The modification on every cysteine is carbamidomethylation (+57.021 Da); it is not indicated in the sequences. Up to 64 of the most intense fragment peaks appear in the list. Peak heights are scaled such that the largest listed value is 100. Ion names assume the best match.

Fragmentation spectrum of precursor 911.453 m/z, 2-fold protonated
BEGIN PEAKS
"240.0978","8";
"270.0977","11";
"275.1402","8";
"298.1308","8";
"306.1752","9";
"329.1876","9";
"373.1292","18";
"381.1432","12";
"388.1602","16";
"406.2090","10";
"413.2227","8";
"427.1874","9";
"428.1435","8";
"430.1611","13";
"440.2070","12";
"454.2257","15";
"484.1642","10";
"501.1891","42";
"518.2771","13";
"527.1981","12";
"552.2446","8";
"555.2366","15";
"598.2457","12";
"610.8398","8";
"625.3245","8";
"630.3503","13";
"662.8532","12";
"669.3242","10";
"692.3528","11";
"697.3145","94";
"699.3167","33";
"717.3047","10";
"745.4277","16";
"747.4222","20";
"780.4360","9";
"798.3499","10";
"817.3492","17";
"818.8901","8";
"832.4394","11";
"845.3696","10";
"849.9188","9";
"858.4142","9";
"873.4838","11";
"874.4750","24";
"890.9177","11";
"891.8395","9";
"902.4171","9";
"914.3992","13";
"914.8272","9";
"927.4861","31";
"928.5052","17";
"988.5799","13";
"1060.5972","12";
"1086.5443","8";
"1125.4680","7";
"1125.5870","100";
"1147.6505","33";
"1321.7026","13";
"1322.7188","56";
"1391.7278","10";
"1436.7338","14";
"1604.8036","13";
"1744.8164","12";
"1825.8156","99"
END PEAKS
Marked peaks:
240.0978	b3-18
329.1876	y3
484.1642	b5-17
501.1891	b5
598.2457	b6
630.3503	y6
697.3145	b7
927.4861	y9
1125.5870	y11
1321.7026	y13
1436.7338	y14
Ranked matches: {"AGEQDPVPTPAELTSPGR": 0.90}
PTMs: none
Calculated mass: 1820.8905 Da
Explained intensity: 31%
Bond coverage: 7 of 17
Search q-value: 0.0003
Protein: Sorbin and SH3 domain-containing protein 1 (Sorbs1, Q62417)
Species: Mus musculus
Order taken from the database: A1-Q4, P8-T9, P10-E12, L13-S15, P16-R18

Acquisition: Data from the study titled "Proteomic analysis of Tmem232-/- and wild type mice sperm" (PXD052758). Species: Mus musculus. Sample details: material: sperm from caudal epididymis; time: 8 weeks old; multiplexed genotypes: Tmem232 knockout and wild type. enzyme=trypsin. What were the spectra measured on? timsTOF Pro. Processing: isotope clusters collapsed and converted to charge 1; other peaks left as measured.